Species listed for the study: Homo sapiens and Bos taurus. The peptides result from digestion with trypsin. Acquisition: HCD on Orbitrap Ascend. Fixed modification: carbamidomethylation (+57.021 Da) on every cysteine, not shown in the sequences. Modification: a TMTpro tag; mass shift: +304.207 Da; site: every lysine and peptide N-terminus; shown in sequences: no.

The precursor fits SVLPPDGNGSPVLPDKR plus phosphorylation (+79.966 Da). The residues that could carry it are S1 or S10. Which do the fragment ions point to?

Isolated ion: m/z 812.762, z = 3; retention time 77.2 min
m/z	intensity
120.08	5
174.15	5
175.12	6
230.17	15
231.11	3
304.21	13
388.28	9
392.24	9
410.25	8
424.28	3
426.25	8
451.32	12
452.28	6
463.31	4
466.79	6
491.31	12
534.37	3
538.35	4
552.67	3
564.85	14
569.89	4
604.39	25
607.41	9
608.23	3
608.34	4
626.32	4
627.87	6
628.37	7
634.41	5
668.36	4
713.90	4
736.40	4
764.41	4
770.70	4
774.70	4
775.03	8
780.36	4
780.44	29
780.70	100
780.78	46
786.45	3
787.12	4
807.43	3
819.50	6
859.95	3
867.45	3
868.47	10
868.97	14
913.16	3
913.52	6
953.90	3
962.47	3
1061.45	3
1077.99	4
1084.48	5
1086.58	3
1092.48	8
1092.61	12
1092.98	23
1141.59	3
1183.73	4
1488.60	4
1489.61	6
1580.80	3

S10 is the site: SVLPPDGNGS[Phospho]PVLPDKR. Localization to S10 is in line with b1 at 392.24, b2 at 491.31 and b3 at 604.39; localization to S1 is not.

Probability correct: 0.99
Fragment matches: y1 = 175.12 | y2++ = 304.21 | b1 = 392.24 | y4++ = 410.25 | a2 = 463.31 | y5++ = 466.79 | b2 = 491.31 | y7++ = 564.85 | b3 = 604.39 | y2 = 607.41 | y9-H3PO4++ = 627.87 | y9-H3PO4++ 13C = 628.37 | y4 = 819.50 | b6 = 913.52